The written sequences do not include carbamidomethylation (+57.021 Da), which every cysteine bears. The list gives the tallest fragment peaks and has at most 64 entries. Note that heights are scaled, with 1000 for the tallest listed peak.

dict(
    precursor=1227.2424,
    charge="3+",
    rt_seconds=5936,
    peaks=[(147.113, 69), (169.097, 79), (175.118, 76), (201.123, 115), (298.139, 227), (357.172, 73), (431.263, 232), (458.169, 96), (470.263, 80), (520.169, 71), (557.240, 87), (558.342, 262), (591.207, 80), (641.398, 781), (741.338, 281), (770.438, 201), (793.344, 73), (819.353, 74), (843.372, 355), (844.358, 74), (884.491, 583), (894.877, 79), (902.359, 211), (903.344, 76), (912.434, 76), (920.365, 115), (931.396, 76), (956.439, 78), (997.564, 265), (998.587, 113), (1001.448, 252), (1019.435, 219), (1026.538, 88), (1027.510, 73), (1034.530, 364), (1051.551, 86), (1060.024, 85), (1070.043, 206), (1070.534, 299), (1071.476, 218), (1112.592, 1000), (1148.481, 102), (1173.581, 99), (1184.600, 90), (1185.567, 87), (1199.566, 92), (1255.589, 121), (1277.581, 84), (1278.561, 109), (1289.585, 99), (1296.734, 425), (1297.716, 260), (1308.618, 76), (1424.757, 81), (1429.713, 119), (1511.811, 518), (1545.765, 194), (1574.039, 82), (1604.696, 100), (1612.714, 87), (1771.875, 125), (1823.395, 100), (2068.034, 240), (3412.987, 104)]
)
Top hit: AECTEESIVEQTYAPAECVSQAIDINEPIGNLK via the M+1 peak - very likely
Mods: only the fixed ones | Formula: C155H248N40O59S2 | Bond coverage: 16 of 32 | From protein: GA-binding protein alpha chain (GABPA, Q06546) | Organism: Homo sapiens | Neutral mass: 3678.705 Da (M+1 peak) | Residues whose order the peaks leave open: A1-E5, E6-I8, Q11-Y13, P15-V19, A22-I23, P28-I29, G30-L32
Interpreted peaks: 147.113 (y1) | 431.263 (y4) | 641.398 (y6) | 770.438 (y7) | 884.491 (y8) | 997.564 (y9) | 1112.592 (y10) | 1296.734 (y12) | 1424.757 (y13) | 1511.811 (y14) | 2068.034 (y19) | 1034.530 (y19^2) | 1070.043 (y20^2) | 591.207 (b5) | 920.365 (b8) | 1019.435 (b9) | 1148.481 (b10) | 902.359 (b8-18) | 169.097 (int. AP) | 201.123 (int. SI) | 298.139 (int. PAE) | 458.169 (int. PAEC) | 470.263 (int. IVEQ) | 520.169 (int. ECTE) | 557.240 (int. PAECV)

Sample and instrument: Sample species: Homo sapiens. Sample conditions: strain: NB4; material: cells; medium: RPMI-1640; method: label-free nanoLC-MS/MS, Q Exactive, Top10 HCD. Peptides were generated by digestion with trypsin. Precursors were fragmented using HCD.